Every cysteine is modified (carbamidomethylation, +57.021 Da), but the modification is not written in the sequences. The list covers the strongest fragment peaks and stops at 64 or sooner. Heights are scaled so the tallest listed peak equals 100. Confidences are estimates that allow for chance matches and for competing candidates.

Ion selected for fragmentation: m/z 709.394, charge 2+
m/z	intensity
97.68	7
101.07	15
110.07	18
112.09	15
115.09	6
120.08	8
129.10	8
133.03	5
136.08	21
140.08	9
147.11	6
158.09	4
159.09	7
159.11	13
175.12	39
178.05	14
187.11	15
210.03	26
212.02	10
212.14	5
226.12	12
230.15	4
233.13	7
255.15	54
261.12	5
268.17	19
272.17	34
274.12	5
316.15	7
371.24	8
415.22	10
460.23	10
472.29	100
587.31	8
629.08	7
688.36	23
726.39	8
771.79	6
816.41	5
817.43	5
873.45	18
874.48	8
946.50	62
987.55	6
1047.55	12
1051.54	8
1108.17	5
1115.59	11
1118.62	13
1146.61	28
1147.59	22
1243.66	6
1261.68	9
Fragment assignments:
112.09 → imm R-NH3
120.08 → imm F
158.09 → y1-NH3
159.11 → a2
175.12 → y1
187.11 → b2
255.15 → y2-NH3
268.17 → b3-H2O
272.17 → y2
316.15 → SVE internal
371.24 → y3
415.22 → b4
472.29 → y4
726.39 → y6-NH3
873.45 → y7-NH3
946.50 → b8
1047.55 → b9
1115.59 → y9-NH3
1118.62 → a10
1146.61 → b10
1243.66 → b11
Plausible peptides:
- VSVELFRDTVPR: 0.99
Molecular formula: C63H104N18O19
Theoretical neutral mass: 1416.7725 Da
Share of listed intensity explained: 61%
Protein match: Peptidyl-prolyl cis-trans isomerase (LtaPh_2214200, A0A640KGD5)
Taxon: Leishmania tarentolae
Observed mass: 1416.773 Da
Stretches of unproven order: V1-S2, V3-E4, L5-D8

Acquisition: Organisms in this study: Leishmania tarentolae and Trypanosoma cruzi cruzi. Digestion protease: trypsin. Acquired on Q Exactive.